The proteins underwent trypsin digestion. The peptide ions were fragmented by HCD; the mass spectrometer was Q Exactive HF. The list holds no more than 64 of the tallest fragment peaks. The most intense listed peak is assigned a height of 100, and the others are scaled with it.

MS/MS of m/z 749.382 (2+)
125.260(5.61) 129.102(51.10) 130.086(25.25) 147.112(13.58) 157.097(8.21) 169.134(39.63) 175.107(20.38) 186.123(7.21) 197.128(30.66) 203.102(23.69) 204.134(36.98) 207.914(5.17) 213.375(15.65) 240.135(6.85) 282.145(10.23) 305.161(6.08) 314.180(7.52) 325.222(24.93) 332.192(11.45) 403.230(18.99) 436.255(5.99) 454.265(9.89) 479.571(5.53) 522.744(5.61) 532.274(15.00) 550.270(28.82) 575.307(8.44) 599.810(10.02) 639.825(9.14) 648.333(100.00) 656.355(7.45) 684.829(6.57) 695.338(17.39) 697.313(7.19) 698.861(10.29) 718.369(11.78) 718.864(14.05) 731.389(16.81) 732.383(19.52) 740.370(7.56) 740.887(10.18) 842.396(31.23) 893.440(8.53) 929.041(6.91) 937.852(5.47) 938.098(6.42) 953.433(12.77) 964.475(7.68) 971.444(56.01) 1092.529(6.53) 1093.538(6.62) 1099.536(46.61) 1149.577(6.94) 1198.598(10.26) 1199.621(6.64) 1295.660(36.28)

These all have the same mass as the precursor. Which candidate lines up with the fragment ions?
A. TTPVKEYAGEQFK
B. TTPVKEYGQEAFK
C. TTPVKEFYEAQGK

Answer: C
b and y ion matches: 12 for A, 12 for B and 17 for C.

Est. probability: 0.99
Fragment annotation: 129.102 y1-H2O, 130.086 y1-NH3, 147.112 y1, 169.134 int. PV-CO, 175.107 a2, 186.123 y2-H2O, 197.128 int. PV, 203.102 b2, 204.134 y2, 282.145 b3-H2O, 314.180 y3-H2O, 325.222 int. PVK, 332.192 y3, 403.230 y4, 454.265 int. PVKE, 532.274 y5, 550.270 y9++, 599.810 y10++, 639.825 y11-NH3++, 648.333 y11++, 656.355 b6, 695.338 y6, 698.861 y12++, 740.370 p-H2O++, 842.396 y7, 953.433 y8-H2O, 971.444 y8, 1099.536 y9, 1198.598 y10, 1295.660 y11